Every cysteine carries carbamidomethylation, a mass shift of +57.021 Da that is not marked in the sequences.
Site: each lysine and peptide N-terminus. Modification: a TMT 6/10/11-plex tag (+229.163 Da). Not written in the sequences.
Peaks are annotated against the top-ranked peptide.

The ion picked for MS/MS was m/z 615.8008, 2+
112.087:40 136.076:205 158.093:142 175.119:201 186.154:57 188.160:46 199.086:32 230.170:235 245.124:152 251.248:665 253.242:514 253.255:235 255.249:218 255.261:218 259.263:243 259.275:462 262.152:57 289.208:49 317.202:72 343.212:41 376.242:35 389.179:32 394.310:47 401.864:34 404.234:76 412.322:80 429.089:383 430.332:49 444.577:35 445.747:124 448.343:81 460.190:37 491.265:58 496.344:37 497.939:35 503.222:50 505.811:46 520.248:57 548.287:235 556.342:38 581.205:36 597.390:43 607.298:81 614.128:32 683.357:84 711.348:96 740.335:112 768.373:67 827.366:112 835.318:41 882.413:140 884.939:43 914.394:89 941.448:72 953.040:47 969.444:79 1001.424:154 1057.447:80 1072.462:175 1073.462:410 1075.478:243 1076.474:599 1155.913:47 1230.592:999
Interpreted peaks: 175.12 -> y1 | 262.15 -> y2 | 520.25 -> y6 | 740.34 -> y8 | 827.37 -> y9 | 914.39 -> y10 | 317.20 -> b1 | 404.23 -> b2 | 491.27 -> b3 | 548.29 -> b4 | 711.35 -> b5 | 768.37 -> b6 | 882.41 -> b8 | 969.44 -> b9 | 158.09 -> y1-NH3 | 245.12 -> y2-NH3 | 389.18 -> y4-NH3 | 503.22 -> y6-NH3 | 289.21 -> a1 | 376.24 -> a2 | 683.36 -> a5 | 941.45 -> a9 | 1230.59 -> prec | 112.09 -> R-NH3 immonium | 136.08 -> Y immonium | 230.17 -> intact tag
Proposed peptides:
1. SSSGYGGGSSR, probability 99%
Mods: only the fixed ones | Error: +2.5 ppm | Share of listed intensity explained: 38% | Backbone bonds with an ion: 9 of 10 | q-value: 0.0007 | Source protein: Keratin, type I cytoskeletal 9 (KRT9, P35527) | Location: 49-59 | Taxon: Homo sapiens | Measured neutral mass: 1229.587 Da

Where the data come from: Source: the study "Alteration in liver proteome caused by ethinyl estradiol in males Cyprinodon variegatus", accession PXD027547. This one is from Cyprinodon variegatus. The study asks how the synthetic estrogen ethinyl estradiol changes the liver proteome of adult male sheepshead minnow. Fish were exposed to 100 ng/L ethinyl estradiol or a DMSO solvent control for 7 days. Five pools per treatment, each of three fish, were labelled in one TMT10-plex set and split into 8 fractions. Experimental condition: run type: fraction series; material: liver; sex: male; TMT mix: 5 ethinyl estradiol 100 ng/L pools and 5 solvent control (DMSO) pools; time: 7 days exposure. The proteins were cleaved with trypsin. Instrument for these spectra: LTQ Orbitrap Elite.